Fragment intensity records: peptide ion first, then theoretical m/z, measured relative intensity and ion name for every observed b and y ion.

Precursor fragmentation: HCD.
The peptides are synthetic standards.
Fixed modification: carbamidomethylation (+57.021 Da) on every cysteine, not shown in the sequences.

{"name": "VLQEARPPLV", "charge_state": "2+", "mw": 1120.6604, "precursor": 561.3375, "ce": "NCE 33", "mzs": [118.086, 213.160, 328.223, 341.218, 349.203, 397.730, 425.276, 446.256, 455.261, 470.261, 511.803, 581.377, 652.414, 697.399, 781.457, 891.505, 909.515, 1004.589, 1022.599], "intensities": [7, 21, 4, 7, 2, 2, 34, 58, 3, 1, 1, 12, 46, 12, 80, 7, 100, 1, 9], "annotation": ["y1", "b2", "y3", "b3", "b6²⁺", "b7²⁺", "y4", "b8²⁺", "y8²⁺", "b4", "y9²⁺", "y5", "y6", "b6", "y7", "b8", "y8", "b9", "y9"]}

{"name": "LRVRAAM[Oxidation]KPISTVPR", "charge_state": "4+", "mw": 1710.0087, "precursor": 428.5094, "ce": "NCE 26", "mzs": [136.589, 175.119, 236.648, 263.185, 272.172, 280.164, 314.860, 347.211, 371.240, 384.906, 385.232, 407.739, 413.917, 447.599, 448.259, 449.279, 471.787, 472.288, 480.622, 520.313, 533.315, 559.320, 576.855, 620.371, 670.895, 672.404, 769.457], "intensities": [1, 8, 1, 3, 41, 3, 5, 23, 19, 34, 32, 8, 8, 3, 1, 1, 45, 63, 3, 3, 3, 100, 10, 2, 3, 7, 3], "annotation": ["y2²⁺", "y1", "y4²⁺", "b4²⁺", "y2", "y5²⁺", "b8³⁺", "b9³⁺", "y3", "b10³⁺", "y7²⁺", "b7²⁺", "b11³⁺", "b12³⁺", "y12³⁺", "y8²⁺", "b8²⁺", "y4", "b13³⁺", "b9²⁺", "y14³⁺", "y5", "b10²⁺", "b11²⁺", "b12²⁺", "y6", "y7"]}

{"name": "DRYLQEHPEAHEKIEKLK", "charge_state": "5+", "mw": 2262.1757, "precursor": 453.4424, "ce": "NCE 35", "mzs": [147.113, 218.103, 260.197, 272.135, 315.713, 342.210, 347.170, 365.889, 379.760, 388.292, 390.184, 435.199, 441.254, 444.282, 471.725, 486.940, 502.564, 512.811, 517.334, 529.954, 545.262, 548.283, 572.641, 584.773, 610.335, 612.851, 620.291, 630.419, 661.377, 676.341, 688.821, 729.907, 753.342, 758.513, 805.384, 887.556, 942.443], "intensities": [43, 1, 25, 79, 3, 9, 1, 10, 4, 13, 1, 100, 24, 5, 17, 13, 1, 13, 15, 2, 4, 32, 2, 17, 2, 9, 10, 13, 38, 13, 3, 4, 3, 7, 19, 5, 6], "annotation": ["y1", "b3²⁺", "y2", "b2", "y5²⁺", "y8³⁺", "b8³⁺", "y9³⁺", "y6²⁺", "y3", "b9³⁺", "b3", "y11³⁺", "y7²⁺", "b7²⁺", "y12³⁺", "b12³⁺", "y8²⁺", "y4", "y13³⁺", "b13³⁺", "b4", "y14³⁺", "b9²⁺", "y15³⁺", "y10²⁺", "b10²⁺", "y5", "y11²⁺", "b5", "b11²⁺", "y12²⁺", "b12²⁺", "y6", "b6", "y7", "b7"]}

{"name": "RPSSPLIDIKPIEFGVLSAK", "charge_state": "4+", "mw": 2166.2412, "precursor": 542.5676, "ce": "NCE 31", "mzs": [147.113, 209.637, 218.150, 254.161, 263.143, 305.182, 319.685, 341.193, 361.216, 376.227, 418.266, 428.225, 433.740, 517.334, 525.278, 530.805, 574.356, 580.682, 594.853, 602.856, 638.362, 651.395, 659.398, 708.909, 721.424, 723.919, 751.446, 765.451, 821.993, 825.964, 850.467, 866.473, 963.551, 979.557, 1060.604, 1107.652, 1188.699], "intensities": [10, 2, 7, 2, 26, 18, 2, 3, 9, 3, 30, 74, 2, 11, 2, 11, 38, 2, 22, 4, 100, 10, 6, 29, 25, 14, 10, 28, 3, 4, 7, 13, 3, 12, 54, 3, 2], "annotation": ["y1", "y4²⁺", "y2", "b2", "b5²⁺", "y3", "b6²⁺", "b3", "y7²⁺", "b7²⁺", "y4", "b4", "b8²⁺", "y5", "b5", "y10²⁺", "y6", "y16³⁺", "y11²⁺", "b11²⁺", "b6", "y12²⁺", "b12²⁺", "y13²⁺", "y7", "b13²⁺", "b7", "y14²⁺", "y15²⁺", "b15²⁺", "y8", "b8", "y9", "b9", "y10", "b10", "y11"]}

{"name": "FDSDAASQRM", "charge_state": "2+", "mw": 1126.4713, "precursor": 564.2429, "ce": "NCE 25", "mzs": [150.058, 263.103, 306.159, 332.166, 350.135, 433.195, 434.218, 465.162, 489.717, 521.250, 536.199, 592.287, 607.236, 663.324, 694.268, 778.351, 865.383, 978.428, 980.410], "intensities": [3, 100, 9, 1, 16, 7, 13, 19, 10, 67, 13, 82, 9, 50, 2, 29, 94, 2, 29], "annotation": ["y1", "b2", "y2", "y6²⁺", "b3", "y8²⁺", "y3", "b4", "b9²⁺", "y4", "b5", "y5", "b6", "y6", "b7", "y7", "y8", "b9", "y9"]}